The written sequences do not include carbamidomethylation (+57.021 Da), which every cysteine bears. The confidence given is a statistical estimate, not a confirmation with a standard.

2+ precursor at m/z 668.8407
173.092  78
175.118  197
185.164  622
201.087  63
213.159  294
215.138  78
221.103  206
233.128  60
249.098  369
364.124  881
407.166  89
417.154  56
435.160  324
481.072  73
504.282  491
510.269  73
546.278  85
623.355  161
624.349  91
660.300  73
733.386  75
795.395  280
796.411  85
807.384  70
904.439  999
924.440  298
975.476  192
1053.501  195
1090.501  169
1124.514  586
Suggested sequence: VIAEEGDIFSTR (prob. 0.99)
Mods: none
Formula: C58H93N15O21
Share of listed intensity explained: 37%
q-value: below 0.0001
Neutral mass: 1335.667 Da
Stretches of unproven order: V1-I2, G6-D7, F9-T11
What each peak is: 185.164 [a2], 1124.514 [y10], 924.440 [y8], 213.159 [b2], 795.395 [y7], 175.118 [y1], 1053.501 [y9], 623.355 [y5], 510.269 [y4]

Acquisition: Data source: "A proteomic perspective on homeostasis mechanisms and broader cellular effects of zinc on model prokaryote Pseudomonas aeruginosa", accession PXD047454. The origin of the sample is Pseudomonas aeruginosa PAO1. Recorded for this sample: material: cells; medium: M9 minimal medium; time: 16 h (mid-log phase). Protein digestion was performed with trypsin. Instrument | Q Exactive.